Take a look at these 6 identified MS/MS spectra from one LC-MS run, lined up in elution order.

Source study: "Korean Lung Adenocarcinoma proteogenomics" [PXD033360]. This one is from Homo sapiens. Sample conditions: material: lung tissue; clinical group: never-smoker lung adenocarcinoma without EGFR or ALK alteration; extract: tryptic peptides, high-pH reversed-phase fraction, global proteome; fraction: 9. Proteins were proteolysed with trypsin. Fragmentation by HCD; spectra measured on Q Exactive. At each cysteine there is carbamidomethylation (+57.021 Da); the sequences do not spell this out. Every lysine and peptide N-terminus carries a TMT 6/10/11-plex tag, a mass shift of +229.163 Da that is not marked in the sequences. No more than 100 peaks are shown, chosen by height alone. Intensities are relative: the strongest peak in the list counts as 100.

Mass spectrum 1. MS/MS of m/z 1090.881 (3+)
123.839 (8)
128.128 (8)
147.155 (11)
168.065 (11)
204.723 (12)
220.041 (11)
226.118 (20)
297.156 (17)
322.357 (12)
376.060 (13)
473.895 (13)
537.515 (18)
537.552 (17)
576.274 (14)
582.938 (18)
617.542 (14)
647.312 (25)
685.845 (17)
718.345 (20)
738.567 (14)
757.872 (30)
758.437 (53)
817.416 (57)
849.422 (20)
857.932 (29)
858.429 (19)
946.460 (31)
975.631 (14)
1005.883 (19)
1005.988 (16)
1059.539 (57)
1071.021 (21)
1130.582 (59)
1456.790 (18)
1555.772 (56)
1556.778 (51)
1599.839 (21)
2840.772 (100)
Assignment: RVSGEPQQSGDGSLSPQAEAIEVAAGESAGR at M+1
Confidence in the match: 90%
Alternatives: none in contention
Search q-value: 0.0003
Organism: Homo sapiens
Annotation:
- 128.128: reporter
- 226.118: int(PQ)
- 297.156: int(PQA)
- 576.274: y6
- 647.312: y7
- 685.845: b11^2
- 718.345: y8
- 757.872: b13^2
- 758.437: b5
- 817.416: y9
- 849.422: b15-17^2
- 857.932: b15^2
- 858.429: b15^2 13C
- 946.460: y10
- 1059.539: y11
- 1130.582: y12
- 1555.772: y16
- 1556.778: y16 13C

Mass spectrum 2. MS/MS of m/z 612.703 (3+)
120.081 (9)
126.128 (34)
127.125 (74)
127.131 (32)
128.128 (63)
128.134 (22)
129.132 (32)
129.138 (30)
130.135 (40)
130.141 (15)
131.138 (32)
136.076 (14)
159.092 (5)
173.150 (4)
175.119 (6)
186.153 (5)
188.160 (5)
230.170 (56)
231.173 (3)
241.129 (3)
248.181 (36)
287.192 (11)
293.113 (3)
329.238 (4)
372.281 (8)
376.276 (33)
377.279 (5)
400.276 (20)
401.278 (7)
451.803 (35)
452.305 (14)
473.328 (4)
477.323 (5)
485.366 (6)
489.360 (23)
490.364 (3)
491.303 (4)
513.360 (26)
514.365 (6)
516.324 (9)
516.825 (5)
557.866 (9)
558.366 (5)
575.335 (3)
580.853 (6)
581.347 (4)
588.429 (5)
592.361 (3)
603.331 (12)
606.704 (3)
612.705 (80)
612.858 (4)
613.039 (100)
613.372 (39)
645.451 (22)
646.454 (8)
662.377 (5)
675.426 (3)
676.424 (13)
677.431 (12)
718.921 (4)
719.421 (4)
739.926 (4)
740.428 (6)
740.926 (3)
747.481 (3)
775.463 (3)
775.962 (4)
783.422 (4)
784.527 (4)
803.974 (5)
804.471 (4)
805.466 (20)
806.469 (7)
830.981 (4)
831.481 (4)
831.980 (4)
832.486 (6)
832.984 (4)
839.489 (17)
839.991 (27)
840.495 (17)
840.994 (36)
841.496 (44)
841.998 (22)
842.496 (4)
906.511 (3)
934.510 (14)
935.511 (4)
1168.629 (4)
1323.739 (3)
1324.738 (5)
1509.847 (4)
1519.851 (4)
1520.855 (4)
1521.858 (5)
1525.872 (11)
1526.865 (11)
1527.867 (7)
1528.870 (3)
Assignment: GLIYEETRGVLK
Confidence in the match: 99%
Alternatives: none in contention
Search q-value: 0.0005
Organism: Homo sapiens
Specificity: one end was not made by the enzyme
Annotation:
- 126.128: reporter
- 127.125: reporter
- 127.131: reporter
- 128.128: reporter
- 128.134: reporter
- 129.132: reporter
- 129.138: reporter
- 130.135: reporter
- 130.141: reporter
- 131.138: reporter
- 136.076: Imm-Y
- 230.170: whole tag
- 231.173: whole tag 13C
- 287.192: b1
- 293.113: int(YE)
- 372.281: a2
- 376.276: y1
- 377.279: y1 13C
- 400.276: b2
- 401.278: b2 13C
- 451.803: y6^2
- 452.305: y6^2 13C
- 485.366: a3
- 489.360: y2
- 490.364: y2 13C
- 513.360: b3
- 514.365: b3 13C
- 516.324: y7^2
- 516.825: y7^2 13C
- 588.429: y3
- 606.704: p-18^3
- 612.705: p^3
- 613.039: p^3 13C
- 613.372: p^3 13C2
- 645.451: y4
- 646.454: y4 13C
- 662.377: y9^2
- 676.424: b4
- 677.431: b4 13C
- 718.921: y10^2
- 719.421: y10^2 13C
- 775.463: y11^2
- 775.962: y11^2 13C
- 784.527: y5-17
- 805.466: b5
- 806.469: b5 13C
- 906.511: a6
- 934.510: b6
- 935.511: b6 13C
- 1323.739: y9
- 1324.738: y9 13C

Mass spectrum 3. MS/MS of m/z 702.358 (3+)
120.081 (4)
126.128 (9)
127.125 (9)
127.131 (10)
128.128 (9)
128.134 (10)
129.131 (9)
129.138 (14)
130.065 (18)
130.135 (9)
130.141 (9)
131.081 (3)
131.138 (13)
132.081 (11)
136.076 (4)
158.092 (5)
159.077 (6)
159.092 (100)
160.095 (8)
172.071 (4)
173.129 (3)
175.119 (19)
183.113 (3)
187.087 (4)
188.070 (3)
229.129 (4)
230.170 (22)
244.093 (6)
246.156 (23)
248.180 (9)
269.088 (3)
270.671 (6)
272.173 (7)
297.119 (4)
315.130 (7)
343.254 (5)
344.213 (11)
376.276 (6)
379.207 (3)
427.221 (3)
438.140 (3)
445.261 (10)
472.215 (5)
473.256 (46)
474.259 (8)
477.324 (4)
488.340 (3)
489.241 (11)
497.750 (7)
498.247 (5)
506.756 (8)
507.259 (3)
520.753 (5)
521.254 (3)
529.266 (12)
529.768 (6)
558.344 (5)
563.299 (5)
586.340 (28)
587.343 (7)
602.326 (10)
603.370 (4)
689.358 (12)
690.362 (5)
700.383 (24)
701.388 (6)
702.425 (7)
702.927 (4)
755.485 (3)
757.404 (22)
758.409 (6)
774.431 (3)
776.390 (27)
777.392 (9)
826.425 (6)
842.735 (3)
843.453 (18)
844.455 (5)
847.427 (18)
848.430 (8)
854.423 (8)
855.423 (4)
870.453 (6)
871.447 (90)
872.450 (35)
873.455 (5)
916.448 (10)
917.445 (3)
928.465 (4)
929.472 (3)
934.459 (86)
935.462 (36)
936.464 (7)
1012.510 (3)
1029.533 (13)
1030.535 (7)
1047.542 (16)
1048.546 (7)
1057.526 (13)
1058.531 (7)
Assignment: NEINGNWISASSINEAR at M+1
Confidence in the match: 99%
Alternatives: none in contention
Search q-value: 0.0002
Organism: Homo sapiens
Annotation:
- 126.128: reporter
- 127.125: reporter
- 127.131: reporter
- 128.128: reporter
- 128.134: reporter
- 129.131: reporter
- 129.138: reporter
- 130.135: reporter
- 130.141: reporter
- 131.081: int(SA-28)
- 131.138: reporter
- 158.092: y1-17
- 159.077: int(SA)
- 159.092: Imm-W
- 160.095: Imm-W 13C
- 172.071: int(NG)
- 175.119: y1
- 229.129: y2-17
- 230.170: whole tag
- 244.093: int(NE)
- 246.156: y2
- 297.119: int(NEA-18)
- 315.130: int(NEA)
- 344.213: b1
- 445.261: a2
- 472.215: y4-17
- 473.256: b2
- 474.259: b2 13C
- 489.241: y4
- 558.344: a3
- 586.340: b3
- 587.343: b3 13C
- 602.326: y5
- 689.358: y6
- 690.362: y6 13C
- 700.383: b4
- 701.388: b4 13C
- 757.404: b5
- 758.409: b5 13C
- 776.390: y7
- 777.392: y7 13C
- 843.453: a6
- 844.455: a6 13C
- 847.427: y8
- 848.430: y8 13C
- 854.423: b6-17
- 855.423: b6-17 13C
- 871.447: b6
- 872.450: b6 13C
- 873.455: b6 13C2
- 916.448: y9-18
- 917.445: y9-18 13C
- 934.459: y9
- 935.462: y9 13C
- 936.464: y9 13C2
- 1029.533: y10-18
- 1030.535: y10-18 13C
- 1047.542: y10
- 1048.546: y10 13C
- 1057.526: b7
- 1058.531: b7 13C

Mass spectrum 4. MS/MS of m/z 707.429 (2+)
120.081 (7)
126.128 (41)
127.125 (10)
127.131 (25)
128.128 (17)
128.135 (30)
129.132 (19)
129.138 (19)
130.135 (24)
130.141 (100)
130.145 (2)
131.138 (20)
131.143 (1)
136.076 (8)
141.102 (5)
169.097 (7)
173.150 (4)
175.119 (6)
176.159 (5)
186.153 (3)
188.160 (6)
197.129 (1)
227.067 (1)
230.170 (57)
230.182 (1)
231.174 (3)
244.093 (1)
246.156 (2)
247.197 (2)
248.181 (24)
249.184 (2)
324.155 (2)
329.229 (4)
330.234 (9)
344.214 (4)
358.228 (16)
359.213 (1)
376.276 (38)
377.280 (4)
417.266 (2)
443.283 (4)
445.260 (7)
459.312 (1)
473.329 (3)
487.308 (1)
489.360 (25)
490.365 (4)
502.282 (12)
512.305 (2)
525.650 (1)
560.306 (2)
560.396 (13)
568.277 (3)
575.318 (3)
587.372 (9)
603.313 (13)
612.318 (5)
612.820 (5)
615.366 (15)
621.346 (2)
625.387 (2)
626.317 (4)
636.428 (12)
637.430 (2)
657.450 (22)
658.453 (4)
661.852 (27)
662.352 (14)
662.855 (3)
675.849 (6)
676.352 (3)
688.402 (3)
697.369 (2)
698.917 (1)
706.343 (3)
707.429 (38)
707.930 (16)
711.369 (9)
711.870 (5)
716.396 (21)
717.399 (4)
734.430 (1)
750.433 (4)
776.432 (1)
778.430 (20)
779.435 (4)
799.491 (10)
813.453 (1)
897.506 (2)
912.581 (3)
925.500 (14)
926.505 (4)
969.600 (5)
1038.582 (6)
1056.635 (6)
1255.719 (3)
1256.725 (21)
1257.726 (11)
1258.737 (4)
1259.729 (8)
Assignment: QSGLYFIK
Confidence in the match: 99%
Alternatives: none in contention
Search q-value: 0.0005
Organism: Homo sapiens
Annotation:
- 120.081: Imm-F
- 126.128: reporter
- 127.125: reporter
- 127.131: reporter
- 128.128: reporter
- 128.135: reporter
- 129.132: reporter
- 129.138: reporter
- 130.135: reporter
- 130.141: reporter
- 130.145: reporter
- 131.138: reporter
- 131.143: reporter
- 136.076: Imm-Y
- 230.170: whole tag
- 231.174: whole tag 13C
- 330.234: a1
- 358.228: b1
- 376.276: y1
- 377.280: y1 13C
- 417.266: a2
- 445.260: b2
- 489.360: y2
- 490.365: y2 13C
- 502.282: b3
- 587.372: a4
- 615.366: b4
- 636.428: y3
- 637.430: y3 13C
- 698.917: p-17^2
- 707.429: p^2
- 707.930: p^2 13C
- 750.433: a5
- 778.430: b5
- 779.435: b5 13C
- 799.491: y4
- 897.506: a6
- 912.581: y5
- 925.500: b6
- 926.505: b6 13C
- 969.600: y6
- 1038.582: b7
- 1056.635: y7

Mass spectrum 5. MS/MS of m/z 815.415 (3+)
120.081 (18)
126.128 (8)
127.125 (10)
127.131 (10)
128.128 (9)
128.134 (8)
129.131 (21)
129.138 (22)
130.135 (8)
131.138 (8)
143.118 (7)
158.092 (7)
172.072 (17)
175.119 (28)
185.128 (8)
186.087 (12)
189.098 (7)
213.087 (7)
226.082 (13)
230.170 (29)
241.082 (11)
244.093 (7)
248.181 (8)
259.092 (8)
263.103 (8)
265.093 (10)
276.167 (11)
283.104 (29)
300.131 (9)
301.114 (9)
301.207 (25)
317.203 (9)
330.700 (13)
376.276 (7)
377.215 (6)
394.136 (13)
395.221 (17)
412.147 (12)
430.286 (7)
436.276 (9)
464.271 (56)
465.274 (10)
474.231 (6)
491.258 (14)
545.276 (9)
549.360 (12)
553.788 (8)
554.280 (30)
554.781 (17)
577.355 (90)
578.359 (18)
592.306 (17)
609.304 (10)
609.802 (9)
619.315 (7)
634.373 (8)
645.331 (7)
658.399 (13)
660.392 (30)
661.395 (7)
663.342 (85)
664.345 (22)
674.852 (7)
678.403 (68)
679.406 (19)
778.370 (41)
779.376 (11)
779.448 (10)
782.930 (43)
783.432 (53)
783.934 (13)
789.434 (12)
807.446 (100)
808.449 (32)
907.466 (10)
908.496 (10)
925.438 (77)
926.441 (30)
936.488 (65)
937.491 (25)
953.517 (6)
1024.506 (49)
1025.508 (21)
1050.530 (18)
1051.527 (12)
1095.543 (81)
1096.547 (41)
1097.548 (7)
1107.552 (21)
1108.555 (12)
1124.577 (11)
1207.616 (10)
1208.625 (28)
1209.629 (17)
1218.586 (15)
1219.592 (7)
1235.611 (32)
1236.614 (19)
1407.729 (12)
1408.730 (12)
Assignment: AYLTEENGQIAVFDATNTTR at M+1
Confidence in the match: 99%
Alternatives: none in contention
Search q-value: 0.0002
Organism: Homo sapiens
Annotation:
- 120.081: Imm-F
- 126.128: reporter
- 127.125: reporter
- 127.131: reporter
- 128.128: reporter
- 128.134: reporter
- 129.131: reporter
- 129.138: reporter
- 130.135: reporter
- 131.138: reporter
- 158.092: y1-17
- 172.072: int(NG)
- 175.119: y1
- 185.128: int(IA)
- 186.087: int(GQ)
- 226.082: int(EN-18)
- 230.170: whole tag
- 241.082: int(EE-18)
- 244.093: int(EN)
- 259.092: int(EE)
- 263.103: int(FD)
- 276.167: y2
- 283.104: int(ENG-18)
- 300.131: int(NGQ)
- 301.114: int(ENG)
- 301.207: b1
- 377.215: y3
- 436.276: a2
- 464.271: b2
- 465.274: b2 13C
- 474.231: y4-17
- 491.258: y4
- 549.360: a3
- 577.355: b3
- 578.359: b3 13C
- 592.306: y5
- 645.331: y6-18
- 660.392: b4-18
- 661.395: b4-18 13C
- 663.342: y6
- 664.345: y6 13C
- 678.403: b4
- 679.406: b4 13C
- 778.370: y7
- 779.376: y7 13C
- 779.448: a5
- 789.434: b5-18
- 807.446: b5
- 808.449: b5 13C
- 908.496: a6
- 925.438: y8
- 926.441: y8 13C
- 936.488: b6
- 937.491: b6 13C
- 1024.506: y9
- 1025.508: y9 13C
- 1050.530: b7
- 1051.527: b7 13C
- 1095.543: y10
- 1096.547: y10 13C
- 1097.548: y10 13C2
- 1107.552: b8
- 1108.555: b8 13C
- 1207.616: a9
- 1208.625: y11
- 1209.629: y11 13C
- 1218.586: b9-17
- 1219.592: b9-17 13C
- 1235.611: b9
- 1236.614: b9 13C

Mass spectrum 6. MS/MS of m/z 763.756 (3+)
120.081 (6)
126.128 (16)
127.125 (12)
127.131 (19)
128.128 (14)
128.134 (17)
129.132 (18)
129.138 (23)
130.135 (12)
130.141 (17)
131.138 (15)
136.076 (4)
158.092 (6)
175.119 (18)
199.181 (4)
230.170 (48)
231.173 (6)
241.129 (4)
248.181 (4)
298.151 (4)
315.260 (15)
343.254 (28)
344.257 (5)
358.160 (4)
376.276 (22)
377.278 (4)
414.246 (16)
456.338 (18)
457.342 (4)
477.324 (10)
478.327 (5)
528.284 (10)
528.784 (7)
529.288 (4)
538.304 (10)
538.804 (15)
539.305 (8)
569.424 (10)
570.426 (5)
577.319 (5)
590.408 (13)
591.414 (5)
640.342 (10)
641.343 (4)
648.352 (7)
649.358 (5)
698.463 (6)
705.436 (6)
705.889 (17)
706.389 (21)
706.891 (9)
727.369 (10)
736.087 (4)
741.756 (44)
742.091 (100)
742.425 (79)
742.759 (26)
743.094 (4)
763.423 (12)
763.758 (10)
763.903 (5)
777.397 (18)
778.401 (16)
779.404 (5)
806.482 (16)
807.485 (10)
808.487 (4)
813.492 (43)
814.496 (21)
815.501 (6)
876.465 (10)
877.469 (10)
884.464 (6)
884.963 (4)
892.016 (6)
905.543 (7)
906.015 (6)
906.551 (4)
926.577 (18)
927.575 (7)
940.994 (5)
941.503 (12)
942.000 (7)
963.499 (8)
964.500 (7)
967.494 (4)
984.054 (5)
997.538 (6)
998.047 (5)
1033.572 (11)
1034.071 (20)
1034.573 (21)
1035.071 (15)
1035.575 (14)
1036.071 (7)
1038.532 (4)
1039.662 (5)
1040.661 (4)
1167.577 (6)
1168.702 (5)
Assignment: IIIEDLLEATRSPEVGM(ox)R at M+2
Confidence in the match: 90%
Alternatives: IIIEDLLEATRSP(ox)EVGMR at M+2, probability 5%
Localization is not certain.
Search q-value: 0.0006
Organism: Homo sapiens
Annotation for the first candidate:
- 126.128: reporter
- 127.125: reporter
- 127.131: reporter
- 128.128: reporter
- 128.134: reporter
- 129.132: reporter
- 129.138: reporter
- 130.135: reporter
- 130.141: reporter
- 131.138: reporter
- 158.092: y1-17
- 175.119: y1
- 230.170: whole tag
- 231.173: whole tag 13C
- 315.260: a1
- 343.254: b1
- 344.257: b1 13C
- 358.160: int(IED)
- 414.246: y4-64
- 456.338: b2
- 457.342: b2 13C
- 569.424: b3
- 570.426: b3 13C
- 640.342: y6-64
- 641.343: y6-64 13C
- 698.463: b4
- 727.369: y7-64
- 741.756: p-64^3
- 742.091: p-64^3 13C
- 742.425: p-64^3 13C2
- 742.759: p-64^3 13C3
- 813.492: b5
- 814.496: b5 13C
- 815.501: b5 13C2
- 926.577: b6
- 927.575: b6 13C
- 1039.662: b7
- 1040.661: b7 13C
- 1168.702: b8